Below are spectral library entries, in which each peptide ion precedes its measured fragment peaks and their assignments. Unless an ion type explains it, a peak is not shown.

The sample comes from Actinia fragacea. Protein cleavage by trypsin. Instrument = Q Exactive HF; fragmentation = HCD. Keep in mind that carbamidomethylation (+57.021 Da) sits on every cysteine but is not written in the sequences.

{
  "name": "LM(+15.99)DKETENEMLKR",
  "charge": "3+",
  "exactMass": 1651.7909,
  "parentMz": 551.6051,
  "mzs": [102.056, 104.053, 175.119, 197.129, 261.127, 303.215, 329.690, 416.298, 530.271, 547.339, 639.327, 676.382, 696.844, 738.361, 770.361, 773.398, 790.425, 919.468, 1020.515, 1149.559],
  "intensities": [73, 26, 100, 38, 22, 35, 17, 72, 26, 91, 24, 43, 39, 26, 26, 17, 51, 22, 33, 28],
  "assignment": ["Imm-E", "Imm-M", "y1", "b2-CH4SO", "b2", "y2", "y5-H2O++", "y3", "prec-CH4SO+++", "y4", "y10++", "y5", "y11++", "y12-CH4SO++", "y12++", "y6-NH3", "y6", "y7", "y8", "y9"]
}
How sure: 0.99

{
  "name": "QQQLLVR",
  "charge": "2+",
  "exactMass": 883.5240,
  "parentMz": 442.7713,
  "mzs": [101.072, 158.092, 175.119, 239.114, 240.098, 257.125, 274.188, 368.156, 387.272, 433.764, 480.256, 500.355, 611.388, 628.414],
  "intensities": [55, 17, 90, 29, 46, 12, 44, 42, 73, 100, 10, 61, 21, 82],
  "assignment": ["a1", "y1-NH3", "y1", "b2-H2O", "b2-NH3", "b2", "y2", "b3-NH3", "y3", "prec-H2O++", "b4-H2O", "y4", "y5-NH3", "y5"]
}
How sure: 0.99

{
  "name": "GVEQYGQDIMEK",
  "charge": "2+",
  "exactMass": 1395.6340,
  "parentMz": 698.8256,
  "mzs": [101.072, 102.056, 104.054, 129.103, 130.087, 136.076, 147.113, 157.098, 201.123, 229.119, 240.098, 258.109, 258.146, 276.155, 286.139, 301.115, 407.196, 414.198, 520.285, 635.307, 820.388, 983.450, 1094.481, 1240.546],
  "intensities": [43, 23, 13, 100, 12, 46, 29, 42, 14, 8, 28, 23, 13, 14, 10, 9, 31, 9, 15, 18, 62, 53, 14, 8],
  "assignment": ["Imm-Q", "Imm-E", "Imm-M", "a2", "y1-NH3", "Imm-Y", "y1", "b2", "internal VE-CO", "internal VE", "internal EQ-H2O", "internal EQ", "a3", "y2", "b3", "internal GQD", "y3", "b4", "y4", "y5", "y7", "y8", "y9-NH3", "y10"]
}
How sure: 0.99

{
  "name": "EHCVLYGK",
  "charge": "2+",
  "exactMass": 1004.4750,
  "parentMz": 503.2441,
  "mzs": [102.055, 110.071, 129.102, 130.086, 136.075, 147.112, 186.123, 187.107, 204.134, 239.114, 249.098, 267.108, 367.196, 373.190, 409.126, 427.138, 438.723, 480.281, 494.238, 508.195, 526.205, 621.280, 639.292, 739.380],
  "intensities": [15, 38, 100, 38, 45, 54, 16, 14, 46, 11, 37, 34, 32, 19, 26, 16, 19, 18, 27, 27, 10, 11, 11, 28],
  "assignment": ["a1", "Imm-H", "y1-H2O", "y1-NH3", "Imm-Y", "y1", "y2-H2O", "y2-NH3", "y2", "a2", "b2-H2O", "b2", "y3", "internal CVL", "b3-H2O", "b3", "y7++", "y4", "prec-H2O++", "b4-H2O", "b4", "b5-H2O", "b5", "y6"]
}
How sure: 0.99

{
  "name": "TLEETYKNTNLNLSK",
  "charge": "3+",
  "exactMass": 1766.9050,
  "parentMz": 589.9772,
  "mzs": [102.056, 129.103, 130.087, 136.076, 147.113, 187.144, 197.129, 215.140, 234.145, 347.229, 393.211, 461.273, 516.296, 648.353, 703.867, 712.871, 768.390, 777.393, 789.447, 903.489, 1031.586],
  "intensities": [4, 29, 7, 9, 18, 100, 4, 24, 13, 4, 4, 5, 4, 4, 4, 4, 9, 15, 4, 12, 6],
  "assignment": ["Imm-E", "y1-H2O", "y1-NH3", "Imm-Y", "y1", "a2", "b2-H2O", "b2", "y2", "y3", "internal TYK", "y4", "y9++", "y11++", "y12-H2O++", "y12++", "y13-H2O++", "y13++", "y7", "y8", "y9"]
}
How sure: 0.99

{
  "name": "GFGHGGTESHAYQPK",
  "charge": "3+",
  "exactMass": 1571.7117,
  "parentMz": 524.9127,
  "mzs": [101.072, 101.108, 102.056, 110.072, 120.081, 129.103, 130.087, 136.076, 147.113, 167.093, 177.103, 195.088, 205.098, 225.099, 226.119, 226.155, 244.166, 354.215, 355.198, 371.183, 372.195, 372.225, 399.177, 415.713, 437.876, 456.199, 456.882, 475.200, 484.205, 518.907, 519.723, 535.287, 587.780, 606.325, 656.306, 684.818, 743.309, 743.381, 812.331, 830.340, 830.418],
  "intensities": [14, 7, 12, 100, 33, 98, 24, 21, 32, 15, 42, 25, 13, 8, 5, 20, 66, 6, 8, 11, 12, 10, 7, 6, 18, 5, 13, 6, 16, 5, 18, 15, 18, 31, 6, 10, 8, 6, 9, 9, 6],
  "assignment": ["Imm-Q", "Imm-K", "Imm-E", "Imm-H", "Imm-F", "y1-H2O", "y1-NH3", "Imm-Y", "y1", "internal GH-CO", "a2", "internal GH", "b2", "internal SH", "internal QP", "y2-H2O", "y2", "y3-H2O", "y3-NH3", "a4", "y6++", "y3", "b4", "y7++", "y12+++", "b5", "y13+++", "b10-H2O++", "b10++", "prec-H2O+++", "b11++", "y4", "y11++", "y5", "y12++", "y13++", "b8", "y6", "b9-H2O", "b9", "y7"]
}
How sure: 0.99